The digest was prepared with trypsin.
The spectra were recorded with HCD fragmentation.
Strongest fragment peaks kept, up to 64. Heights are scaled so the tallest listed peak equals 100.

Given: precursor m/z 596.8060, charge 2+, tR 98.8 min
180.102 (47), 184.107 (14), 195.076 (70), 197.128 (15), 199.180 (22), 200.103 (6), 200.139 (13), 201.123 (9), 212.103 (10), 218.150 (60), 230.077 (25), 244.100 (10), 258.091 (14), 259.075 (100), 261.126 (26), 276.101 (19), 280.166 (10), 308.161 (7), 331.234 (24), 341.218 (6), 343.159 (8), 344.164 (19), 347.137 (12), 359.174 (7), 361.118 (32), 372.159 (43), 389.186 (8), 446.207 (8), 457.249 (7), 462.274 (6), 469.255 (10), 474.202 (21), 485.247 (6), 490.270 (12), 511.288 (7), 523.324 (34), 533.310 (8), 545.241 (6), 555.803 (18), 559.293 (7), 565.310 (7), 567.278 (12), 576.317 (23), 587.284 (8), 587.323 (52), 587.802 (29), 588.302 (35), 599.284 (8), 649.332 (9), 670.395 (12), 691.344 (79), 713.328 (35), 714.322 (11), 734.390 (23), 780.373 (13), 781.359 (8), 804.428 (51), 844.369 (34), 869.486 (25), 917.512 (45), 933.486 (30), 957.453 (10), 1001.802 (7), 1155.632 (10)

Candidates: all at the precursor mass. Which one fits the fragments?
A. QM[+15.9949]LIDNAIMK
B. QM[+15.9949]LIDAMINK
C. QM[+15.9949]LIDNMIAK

Answer: C

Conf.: 99%
Assigned peaks:
  200.139 y(2)-H2O
  201.123 y(2)-NH3
  212.103 b(2)-CH4SO
  218.150 y(2)
  230.077 DN internal
  258.091 b(2)-H2O
  259.075 b(2)-NH3
  276.101 b(2)
  331.234 y(3)
  343.159 IDN internal
  359.174 NMI internal
  361.118 DNM internal
  372.159 b(3)-NH3
  389.186 b(3)
  462.274 y(4)
  474.202 IDNM internal
  485.247 b(4)-NH3
  559.293 y(5)-NH3
  576.317 y(5)
  587.802 prec-H2O++
  588.302 prec-H2O++ 13C
  599.284 b(5)-H2O
  691.344 y(6)
  713.328 b(6)-H2O
  804.428 y(7)
  844.369 b(7)-H2O
  917.512 y(8)
  957.453 b(8)-H2O
Probably co-isolated: IM[+15.9949]AQFPPM[+15.9949]VK, 2+, precursor 597.31. Ions: b(2) 261.126, y(4) 490.270, y(5) 587.323, y(6) 734.390, y(8) 933.486